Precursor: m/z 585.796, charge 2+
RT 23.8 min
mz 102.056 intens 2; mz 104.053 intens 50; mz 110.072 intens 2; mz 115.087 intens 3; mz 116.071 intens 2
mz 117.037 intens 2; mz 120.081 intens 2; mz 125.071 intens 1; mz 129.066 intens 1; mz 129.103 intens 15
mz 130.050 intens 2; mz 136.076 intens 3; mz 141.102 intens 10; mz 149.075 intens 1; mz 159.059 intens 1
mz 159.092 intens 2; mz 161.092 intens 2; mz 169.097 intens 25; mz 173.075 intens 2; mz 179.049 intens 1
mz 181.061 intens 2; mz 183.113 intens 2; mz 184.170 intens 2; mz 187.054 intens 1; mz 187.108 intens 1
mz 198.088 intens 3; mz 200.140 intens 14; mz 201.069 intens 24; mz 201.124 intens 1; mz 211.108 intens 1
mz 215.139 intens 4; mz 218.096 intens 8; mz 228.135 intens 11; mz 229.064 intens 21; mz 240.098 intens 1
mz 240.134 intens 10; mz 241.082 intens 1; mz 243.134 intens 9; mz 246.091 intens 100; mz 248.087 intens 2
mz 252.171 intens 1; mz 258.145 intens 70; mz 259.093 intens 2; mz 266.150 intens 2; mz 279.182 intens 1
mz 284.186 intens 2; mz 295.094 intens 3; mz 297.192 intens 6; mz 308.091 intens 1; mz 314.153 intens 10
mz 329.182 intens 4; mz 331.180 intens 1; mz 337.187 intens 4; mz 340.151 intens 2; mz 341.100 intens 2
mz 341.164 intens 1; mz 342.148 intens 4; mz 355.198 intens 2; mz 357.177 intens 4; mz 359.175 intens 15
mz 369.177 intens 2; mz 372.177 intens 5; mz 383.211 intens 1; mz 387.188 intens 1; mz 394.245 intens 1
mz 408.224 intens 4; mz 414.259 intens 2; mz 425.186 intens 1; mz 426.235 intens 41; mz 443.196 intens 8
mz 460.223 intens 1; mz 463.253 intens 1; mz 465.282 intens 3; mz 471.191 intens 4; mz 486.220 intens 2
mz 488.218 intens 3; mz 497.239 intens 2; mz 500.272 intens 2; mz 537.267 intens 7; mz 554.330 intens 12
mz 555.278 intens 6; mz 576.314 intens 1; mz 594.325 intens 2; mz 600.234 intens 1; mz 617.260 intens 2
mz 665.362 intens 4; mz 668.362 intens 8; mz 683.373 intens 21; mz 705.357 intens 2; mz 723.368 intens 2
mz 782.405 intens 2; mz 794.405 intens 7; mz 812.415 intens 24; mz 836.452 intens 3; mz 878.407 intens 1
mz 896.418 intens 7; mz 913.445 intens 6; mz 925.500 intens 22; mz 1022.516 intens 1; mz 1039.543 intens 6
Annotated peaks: [(161.092, "y2+ +AA"), (258.145, "y3+ +P"), (329.182, "y4+ +A"), (426.235, "y5+ +P"), (554.330, "y6+ +K"), (683.373, "y7+ +E"), (812.415, "y8+ +E"), (925.500, "y9+ +L"), (463.253, "y9++"), (1039.543, "y10+ +N"), (246.091, "b2+ +MN"), (359.175, "b3+ +L"), (488.218, "b4+ +E"), (617.260, "b5+ +E"), (913.445, "b8+ +KPA"), (240.134, "y3-H2O+"), (665.362, "y7-H2O+"), (794.405, "y8-H2O+"), (1022.516, "y10-NH3+"), (229.064, "b2-NH3+"), (341.164, "b3-H2O+"), (342.148, "b3-NH3+"), (471.191, "b4-NH3+"), (600.234, "b5-NH3+"), (896.418, "b8-NH3+"), (497.239, "b9-NH3++"), (218.096, "a2+"), (331.180, "a3+"), (460.223, "a4+"), (141.102, "PA-CO internal"), (169.097, "PA internal"), (200.140, "NL-CO internal"), (215.139, "LE-CO internal"), (228.135, "NL internal"), (241.082, "EE-H2O internal"), (243.134, "LE internal"), (259.093, "EE internal"), (266.150, "PAP internal"), (297.192, "KPA internal"), (337.187, "PAPA internal"), (355.198, "EKP internal"), (357.177, "NLE internal"), (369.177, "EEK-H2O internal"), (372.177, "LEE internal"), (387.188, "EEK internal"), (394.245, "KPAP internal"), (486.220, "NLEE internal"), (500.272, "LEEK internal"), (102.056, "imm. E"), (104.053, "imm. M")]
Sequence: MNLEEKPAPAA - very high
Calculated mass: 1169.5751 Da
Intensity explained: 78%
Bond coverage: 9 of 10
From protein: Apolipoprotein A-II (Apoa2, P09813)
Location: 91-101
Observed mass: 1169.577 Da
Residues whose order the peaks leave open: none

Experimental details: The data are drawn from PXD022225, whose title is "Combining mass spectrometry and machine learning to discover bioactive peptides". Material from Mus musculus was analysed. Enzyme field: none; sample not digested. Fragmented using HCD.